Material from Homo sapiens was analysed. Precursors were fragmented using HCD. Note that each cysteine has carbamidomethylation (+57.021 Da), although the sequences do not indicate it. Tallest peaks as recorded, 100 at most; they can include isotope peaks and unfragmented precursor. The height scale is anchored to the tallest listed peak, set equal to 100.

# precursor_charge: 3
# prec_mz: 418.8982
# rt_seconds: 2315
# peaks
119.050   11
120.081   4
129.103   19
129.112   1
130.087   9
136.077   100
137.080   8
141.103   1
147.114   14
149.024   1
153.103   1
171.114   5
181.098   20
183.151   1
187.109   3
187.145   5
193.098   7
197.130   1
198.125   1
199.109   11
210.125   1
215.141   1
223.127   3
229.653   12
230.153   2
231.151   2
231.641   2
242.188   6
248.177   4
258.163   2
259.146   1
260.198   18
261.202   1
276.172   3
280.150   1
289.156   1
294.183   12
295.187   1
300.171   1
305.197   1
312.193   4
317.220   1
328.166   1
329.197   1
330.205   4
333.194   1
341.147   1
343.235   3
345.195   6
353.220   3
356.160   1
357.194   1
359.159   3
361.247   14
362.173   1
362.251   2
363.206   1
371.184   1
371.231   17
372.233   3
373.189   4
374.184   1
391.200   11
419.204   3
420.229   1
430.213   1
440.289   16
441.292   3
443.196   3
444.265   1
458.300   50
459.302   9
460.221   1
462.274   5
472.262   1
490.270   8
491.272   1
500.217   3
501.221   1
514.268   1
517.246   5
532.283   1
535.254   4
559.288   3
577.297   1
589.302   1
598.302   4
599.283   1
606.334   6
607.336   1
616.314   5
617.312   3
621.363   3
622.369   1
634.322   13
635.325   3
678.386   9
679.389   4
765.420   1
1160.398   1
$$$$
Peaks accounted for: 129.10 [y(1)-18], 130.09 [y(1)-17], 136.08 [immonium Y], 137.08 [immonium Y+i], 147.11 [y(1)], 171.11 [b(1)], 181.10 [internal PT-18], 187.11 [internal VS], 187.15 [internal TL-28], 197.13 [internal TL-18], 199.11 [internal PT], 215.14 [internal TL], 229.65 [y(4)^2], 230.15 [y(4)^2+i], 242.19 [y(2)-18], 260.20 [y(2)], 261.20 [y(2)+i], 280.15 [b(5)-18^2], 289.16 [b(5)^2], 294.18 [internal PTL-18], 295.19 [internal PTL-18+i], 312.19 [internal PTL], 343.24 [y(3)-18], 361.25 [y(3)], 362.17 [internal YPT], 362.25 [y(3)+i], 363.21 [a(3)], 373.19 [b(3)-18], 391.20 [b(3)], 440.29 [y(4)-18], 441.29 [y(4)-18+i], 458.30 [y(4)], 459.30 [y(4)+i], 462.27 [a(4)], 472.26 [b(4)-18], 490.27 [b(4)], 491.27 [b(4)+i], 559.29 [b(5)-18], 577.30 [b(5)], 616.31 [b(6)-18], 617.31 [b(6)-18+i], 621.36 [y(5)], 622.37 [y(5)+i], 634.32 [b(6)], 635.33 [b(6)+i], 678.39 [y(6)], 679.39 [y(6)+i], 765.42 [y(7)]
Putative peptide: [+42.0106]-KYGVSGYPTLK
Est. probability: 99%
PTMs: acetylation on the N-terminus
Mass error: +5.7 ppm
Bonds covered: 9 of 10
Precursor neutral mass: 1253.673 Da
Stretches of unproven order: Y2-G3